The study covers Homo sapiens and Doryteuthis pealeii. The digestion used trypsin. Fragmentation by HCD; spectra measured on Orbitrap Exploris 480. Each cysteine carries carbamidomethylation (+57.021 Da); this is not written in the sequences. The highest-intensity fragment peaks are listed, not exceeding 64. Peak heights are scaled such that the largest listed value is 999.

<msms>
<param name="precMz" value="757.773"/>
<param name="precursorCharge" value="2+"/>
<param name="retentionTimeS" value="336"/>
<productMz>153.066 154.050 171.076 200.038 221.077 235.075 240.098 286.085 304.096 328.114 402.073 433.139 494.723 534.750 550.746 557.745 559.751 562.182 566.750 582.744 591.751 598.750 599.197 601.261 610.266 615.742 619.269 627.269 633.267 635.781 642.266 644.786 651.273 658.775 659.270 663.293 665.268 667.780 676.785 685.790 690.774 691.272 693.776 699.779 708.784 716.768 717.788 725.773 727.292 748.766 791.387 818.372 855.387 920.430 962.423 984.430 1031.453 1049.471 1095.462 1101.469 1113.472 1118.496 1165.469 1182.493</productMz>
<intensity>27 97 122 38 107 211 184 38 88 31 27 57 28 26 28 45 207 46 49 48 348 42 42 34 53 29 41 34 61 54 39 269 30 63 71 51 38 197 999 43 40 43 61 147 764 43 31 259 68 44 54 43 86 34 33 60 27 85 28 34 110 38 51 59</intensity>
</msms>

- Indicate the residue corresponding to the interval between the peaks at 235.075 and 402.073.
  Measured gap 166.998 versus residue mass 166.998: a match to serine (S) with phosphorylation.

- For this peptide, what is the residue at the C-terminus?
  Aspartate (D)

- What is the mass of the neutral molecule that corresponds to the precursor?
  Subtract 1.00728 from the m/z and multiply the result by 2: 1513.531 Da.

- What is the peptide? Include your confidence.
  SM(+15.99)S(+79.97)EEKKSM(+15.99)GSSD 99%

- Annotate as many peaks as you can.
  * 221.077 = y2
* 599.197 = y6
* 727.292 = y7
* 855.387 = y8
* 984.430 = y9
* 1113.472 = y10
* 235.075 = b2
* 402.073 = b3
* 663.293 = y7-CH4SO
* 791.387 = y8-CH4SO
* 920.430 = y9-CH4SO
* 1049.471 = y10-CH4SO
* 1095.462 = y10-H2O
* 1182.493 = y11-H3PO4
* 591.751 = y11-H3PO4++
* 665.268 = y12-H3PO4++
* 171.076 = b2-CH4SO
* 304.096 = b3-H3PO4
* 433.139 = b4-H3PO4
* 562.182 = b5-H3PO4
* 818.372 = b7-H3PO4
* 598.750 = b11-H3PO4++
* 642.266 = b12-H3PO4++
* 708.784 = parent-H3PO4++
* 725.773 = parent-CH4SO++
* 748.766 = parent-H2O++

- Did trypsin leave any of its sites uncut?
  Total missed: 2 (after K6 and K7).